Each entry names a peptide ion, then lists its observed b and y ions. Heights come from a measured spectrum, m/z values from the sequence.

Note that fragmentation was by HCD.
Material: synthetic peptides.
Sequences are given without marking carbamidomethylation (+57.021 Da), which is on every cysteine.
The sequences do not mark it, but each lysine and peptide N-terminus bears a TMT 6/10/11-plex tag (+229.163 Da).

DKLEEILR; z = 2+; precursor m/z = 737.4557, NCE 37
175.119, 100 (y(1))
288.203, 10 (y(2))
345.197, 22 (b(1))
401.287, 35 (y(3))
472.794, 21 (b(4)(2+))
530.330, 36 (y(4))
537.316, 85 (b(5)(2+))
565.361, 93 (y(7)(2+))
593.858, 51 (b(6)(2+))
650.400, 30 (b(7)(2+))
702.455, 11 (b(2))
772.456, 11 (y(6))
815.539, 10 (b(3))
944.582, 26 (b(4))
1073.624, 50 (b(5))
1129.714, 24 (y(7))
1186.708, 25 (b(6))

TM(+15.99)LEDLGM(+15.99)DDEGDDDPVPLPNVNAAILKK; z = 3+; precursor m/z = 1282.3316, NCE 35
331.218, 4 (b(1))
376.276, 16 (y(1))
478.253, 4 (b(2))
480.355, 3 (y(4)(2+))
515.873, 3 (y(5)(2+))
551.392, 3 (y(6)(2+))
591.337, 4 (b(3))
608.413, 5 (y(7)(2+))
657.947, 7 (y(8)(2+))
714.969, 3 (y(9)(2+))
720.380, 10 (b(4))
733.534, 16 (y(2))
763.495, 100 (y(10)(2+))
820.037, 6 (y(11)(2+))
835.407, 25 (b(5))
846.618, 22 (y(3))
868.564, 59 (y(12)(2+))
918.098, 3 (y(13)(2+))
948.491, 21 (b(6))
959.702, 10 (y(4))
966.624, 6 (y(14)(2+))
1005.512, 11 (b(7))
1030.739, 14 (y(5))
1101.776, 12 (y(6))
1152.548, 8 (b(8))
1215.819, 22 (y(7))
1267.575, 5 (b(9))
1314.887, 6 (y(8))
1382.602, 5 (b(10))
1428.930, 5 (y(9))
1511.644, 4 (b(11))
1525.983, 56 (y(10))
1639.067, 6 (y(11))
1683.693, 3 (b(13))
1736.120, 29 (y(12))
1913.747, 3 (b(15))

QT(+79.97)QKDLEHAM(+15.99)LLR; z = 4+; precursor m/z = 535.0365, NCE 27
175.119, 23 (y(1))
288.203, 6 (y(2))
310.183, 17 (y(5)(2+))
358.229, 5 (b(1))
378.713, 54 (y(6)(2+))
401.287, 13 (y(3))
443.234, 7 (y(7)(2+))
490.948, 7 (y(10)(3+))
499.776, 66 (y(8)(2+))
506.929, 88 (b(8)(3+))
512.783, 20 (b(4)(2+))
530.608, 38 (b(9)(3+))
533.634, 96 (y(11)(3+))
539.243, 15 (b(2))
548.323, 29 (y(4))
557.290, 8 (y(9)(2+))
570.297, 100 (b(5)(2+))
579.620, 20 (b(10)(3+))
617.314, 11 (b(11)(3+))
619.360, 42 (y(5))
626.839, 16 (b(6)(2+))
655.009, 6 (b(12)(3+))
691.360, 68 (b(7)(2+))
756.419, 17 (y(6))
759.890, 11 (b(8)(2+))

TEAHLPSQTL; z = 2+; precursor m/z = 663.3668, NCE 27
132.102, 2 (y(1))
233.150, 3 (y(2))
361.208, 5 (y(3))
391.224, 16 (b(5)(2+))
439.750, 5 (b(6)(2+))
448.240, 2 (y(4))
460.260, 5 (b(2))
483.266, 7 (b(7)(2+))
531.298, 7 (b(3))
545.293, 82 (y(5))
547.296, 32 (b(8)(2+))
597.819, 27 (b(9)(2+))
658.377, 13 (y(6))
668.357, 47 (b(4))
781.441, 100 (b(5))
795.436, 2 (y(7))
866.473, 2 (y(8))
965.525, 3 (b(7))
1093.584, 1 (b(8))

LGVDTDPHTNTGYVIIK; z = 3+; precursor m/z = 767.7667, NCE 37
343.254, 11 (b(1))
376.276, 40 (y(1))
400.276, 7 (b(2))
489.360, 25 (y(2))
499.344, 8 (b(3))
532.782, 5 (b(8)(2+))
583.306, 2 (b(9)(2+))
602.444, 25 (y(3))
614.371, 23 (b(4))
687.901, 4 (y(10)(2+))
701.512, 15 (y(4))
715.419, 4 (b(5))
719.362, 3 (b(12)(2+))
736.427, 7 (y(11)(2+))
800.894, 2 (b(13)(2+))
830.446, 100 (b(6))
921.597, 11 (y(6))
927.498, 6 (b(7))
1022.645, 6 (y(7))
1064.557, 3 (b(8))
1136.688, 8 (y(8))
1237.735, 8 (y(9))

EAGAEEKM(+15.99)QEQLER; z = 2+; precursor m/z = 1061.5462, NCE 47
175.119, 99 (y(1))
304.162, 12 (y(2))
359.213, 100 (b(1))
417.246, 13 (y(3))
430.250, 41 (b(2))
487.271, 45 (b(3))
545.304, 44 (y(4))
558.308, 35 (b(4))
587.329, 8 (b(7)(2+))
674.347, 8 (y(5))
687.351, 53 (b(5))
802.405, 13 (y(6))
816.394, 31 (b(6))

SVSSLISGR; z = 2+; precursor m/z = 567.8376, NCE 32
175.119, 30 (y(1))
232.140, 5 (y(2))
317.202, 24 (b(1))
319.172, 9 (y(3))
416.271, 18 (b(2))
432.257, 6 (y(4))
503.303, 9 (b(3))
545.341, 9 (y(5))
590.335, 41 (b(4))
632.373, 10 (y(6))
703.419, 100 (b(5))
719.405, 36 (y(7))
816.503, 57 (b(6))
818.473, 29 (y(8))
903.535, 22 (b(7))
960.556, 18 (b(8))

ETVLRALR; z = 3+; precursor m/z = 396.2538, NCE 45
175.119, 100 (y(1))
258.174, 2 (y(4)(2+))
288.203, 13 (y(2))
314.716, 4 (y(5)(2+))
359.213, 73 (b(1))
364.250, 3 (y(6)(2+))
414.774, 11 (y(7)(2+))
460.260, 85 (b(2))
559.329, 20 (b(3))
628.425, 3 (y(5))
672.413, 9 (b(4))
828.514, 1 (b(5))

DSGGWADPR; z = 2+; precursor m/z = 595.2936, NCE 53
175.119, 100 (y(1))
272.172, 89 (y(2))
345.197, 15 (b(1))
432.229, 4 (b(2))
489.251, 5 (b(3))
546.272, 8 (b(4))
732.351, 2 (b(5))

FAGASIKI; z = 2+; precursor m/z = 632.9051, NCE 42
377.239, 100 (b(1))
448.276, 51 (b(2))
489.360, 78 (y(2))
505.297, 46 (b(3))
567.358, 13 (b(7)(2+))
602.444, 23 (y(3))
663.366, 79 (b(5))
689.476, 29 (y(4))
760.513, 11 (y(5))
776.450, 26 (b(6))
817.534, 26 (y(6))
888.572, 32 (y(7))

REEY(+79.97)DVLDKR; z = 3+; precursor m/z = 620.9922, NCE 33
175.119, 7 (y(1))
266.692, 100 (y(2)(2+))
324.206, 6 (y(3)(2+))
380.748, 3 (y(4)(2+))
386.271, 4 (b(1))
430.282, 54 (y(5)(2+))
487.795, 1 (y(6)(2+))
501.710, 4 (b(5)(2+))
532.377, 5 (y(2))
551.244, 2 (b(6)(2+))
607.786, 1 (b(7)(2+))
609.310, 10 (y(7)(2+))
644.357, 3 (b(3))
665.300, 4 (b(8)(2+))
673.831, 2 (y(8)(2+))
738.353, 2 (y(9)(2+))
843.929, 6 (b(9)(2+))
1002.413, 15 (b(5))
1214.566, 1 (b(7))
1329.593, 14 (b(8))